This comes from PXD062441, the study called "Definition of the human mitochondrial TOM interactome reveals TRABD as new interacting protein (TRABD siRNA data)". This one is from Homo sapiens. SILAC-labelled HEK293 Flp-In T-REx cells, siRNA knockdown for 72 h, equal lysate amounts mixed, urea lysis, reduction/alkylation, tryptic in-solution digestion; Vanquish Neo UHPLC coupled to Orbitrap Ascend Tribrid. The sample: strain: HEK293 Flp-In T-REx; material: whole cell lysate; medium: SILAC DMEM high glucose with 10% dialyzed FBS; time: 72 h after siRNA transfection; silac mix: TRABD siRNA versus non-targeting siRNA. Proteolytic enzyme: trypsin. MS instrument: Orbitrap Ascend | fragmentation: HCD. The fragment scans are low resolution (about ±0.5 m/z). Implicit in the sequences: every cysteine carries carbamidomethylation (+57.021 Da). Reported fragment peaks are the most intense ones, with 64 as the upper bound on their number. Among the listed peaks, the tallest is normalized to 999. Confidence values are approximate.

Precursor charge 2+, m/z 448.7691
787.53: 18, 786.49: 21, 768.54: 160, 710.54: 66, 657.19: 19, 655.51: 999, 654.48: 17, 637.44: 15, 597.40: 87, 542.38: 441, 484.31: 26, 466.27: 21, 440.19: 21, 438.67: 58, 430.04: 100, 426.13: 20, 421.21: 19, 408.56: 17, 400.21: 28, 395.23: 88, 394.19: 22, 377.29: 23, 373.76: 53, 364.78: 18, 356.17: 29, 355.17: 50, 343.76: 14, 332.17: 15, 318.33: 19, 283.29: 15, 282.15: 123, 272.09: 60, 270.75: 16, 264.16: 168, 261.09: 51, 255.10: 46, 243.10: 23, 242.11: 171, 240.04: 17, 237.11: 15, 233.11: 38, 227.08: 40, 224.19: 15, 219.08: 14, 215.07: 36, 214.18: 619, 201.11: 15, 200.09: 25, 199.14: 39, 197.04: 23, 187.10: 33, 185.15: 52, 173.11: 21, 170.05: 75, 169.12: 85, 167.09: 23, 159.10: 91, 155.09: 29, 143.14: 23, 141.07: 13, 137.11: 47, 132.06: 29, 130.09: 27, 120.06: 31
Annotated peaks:
155.09: y1+ +K[Label:13C(6)15N(2)]
242.11: y2+ +S
355.17: y3+ +L
484.31: y4+ +E
597.40: y5+ +L
710.54: y6+ +L
542.38: b4+
655.51: b5+ +L
137.11: y1-H2O+
466.27: y4-H2O+
282.15: b2-H2O+
395.23: b3-H2O+
272.09: a2+
Proposed peptide: WLLELSK[Label:13C(6)15N(2)]
Estimated probability: 0.99
PTMs: a heavy SILAC label on K7; Chemical formula: C37[13C]6H69N7[15N]2O11; Intensity explained: 48%; Taxon: Homo sapiens; Order not shown by the fragments: none